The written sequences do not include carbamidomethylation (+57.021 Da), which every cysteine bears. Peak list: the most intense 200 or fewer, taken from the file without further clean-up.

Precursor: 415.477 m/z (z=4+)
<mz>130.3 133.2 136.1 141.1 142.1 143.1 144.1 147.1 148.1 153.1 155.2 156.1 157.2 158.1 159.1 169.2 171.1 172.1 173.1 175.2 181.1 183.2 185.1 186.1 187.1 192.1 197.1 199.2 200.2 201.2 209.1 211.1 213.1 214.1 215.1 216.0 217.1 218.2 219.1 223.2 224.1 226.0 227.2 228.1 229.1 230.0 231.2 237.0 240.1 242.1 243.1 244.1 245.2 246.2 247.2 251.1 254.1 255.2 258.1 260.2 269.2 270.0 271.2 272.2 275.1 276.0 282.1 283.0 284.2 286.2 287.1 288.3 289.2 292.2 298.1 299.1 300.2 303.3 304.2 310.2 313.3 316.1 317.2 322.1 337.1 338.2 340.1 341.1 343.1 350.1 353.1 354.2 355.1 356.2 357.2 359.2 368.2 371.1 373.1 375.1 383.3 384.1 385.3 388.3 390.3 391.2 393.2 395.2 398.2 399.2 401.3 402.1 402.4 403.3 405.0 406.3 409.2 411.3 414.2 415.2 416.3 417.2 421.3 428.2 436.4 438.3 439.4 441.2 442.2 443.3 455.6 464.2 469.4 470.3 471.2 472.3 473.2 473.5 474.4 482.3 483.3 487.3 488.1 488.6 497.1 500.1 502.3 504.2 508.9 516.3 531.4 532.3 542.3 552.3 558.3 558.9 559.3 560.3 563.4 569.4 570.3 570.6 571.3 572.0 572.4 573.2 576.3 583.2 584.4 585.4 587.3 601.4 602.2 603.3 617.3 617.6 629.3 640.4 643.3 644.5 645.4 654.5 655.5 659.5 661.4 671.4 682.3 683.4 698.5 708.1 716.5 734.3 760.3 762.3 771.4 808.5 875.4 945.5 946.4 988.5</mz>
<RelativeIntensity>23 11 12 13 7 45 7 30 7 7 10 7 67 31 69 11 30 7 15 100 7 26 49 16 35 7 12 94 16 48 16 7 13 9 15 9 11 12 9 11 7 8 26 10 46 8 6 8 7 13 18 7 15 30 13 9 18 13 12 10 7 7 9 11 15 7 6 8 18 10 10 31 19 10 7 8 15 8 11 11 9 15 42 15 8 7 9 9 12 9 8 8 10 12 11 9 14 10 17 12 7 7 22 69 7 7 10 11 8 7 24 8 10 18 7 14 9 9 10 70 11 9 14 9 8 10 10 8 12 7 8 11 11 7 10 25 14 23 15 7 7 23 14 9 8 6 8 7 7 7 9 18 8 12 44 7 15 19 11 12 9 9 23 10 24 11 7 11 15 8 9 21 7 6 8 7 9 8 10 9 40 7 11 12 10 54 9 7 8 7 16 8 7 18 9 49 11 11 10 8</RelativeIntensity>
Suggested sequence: LLDAETAHHLAVAAAR
Estimated confidence: 99%
Other possibilities: none close
Mods: none
Matched intensity: 24%
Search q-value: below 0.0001
Protein match: Dihydroorotate dehydrogenase (quinone), mitochondrial (AB1Y20_008795, A0AB34ISH9)
Organism: Prymnesium parvum
Precursor neutral mass: 1657.879 Da
Order taken from the database: A4-E5
Labelled peaks: y1-H2O 157.2 | y3(2+) 159.1 | y1 175.2 | a2 199.2 | b2 227.2 | y2 246.2 | y3 317.2 | y4 388.3 | b4-H2O 395.2 | y5 487.3 | y10(2+) 508.9 | b5 542.3 | y6 558.3 | b6 643.3 | y7-NH3 654.5 | y13(2+) 659.5 | y7 671.4 | y8 808.5 | y9 945.5 | b9 988.5

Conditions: Sampled organism(s): Prymnesium parvum. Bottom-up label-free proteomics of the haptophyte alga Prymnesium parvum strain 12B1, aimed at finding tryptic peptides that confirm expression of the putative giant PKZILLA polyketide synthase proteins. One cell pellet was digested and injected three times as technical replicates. Experimental condition: strain: 12B1; material: lyophilized cell pellet; extract: tryptic peptides (urea/SDS lysate). Enzyme: trypsin. These are HCD spectra acquired on Orbitrap Fusion. Fragment masses are of low resolution, good to about 0.5 m/z.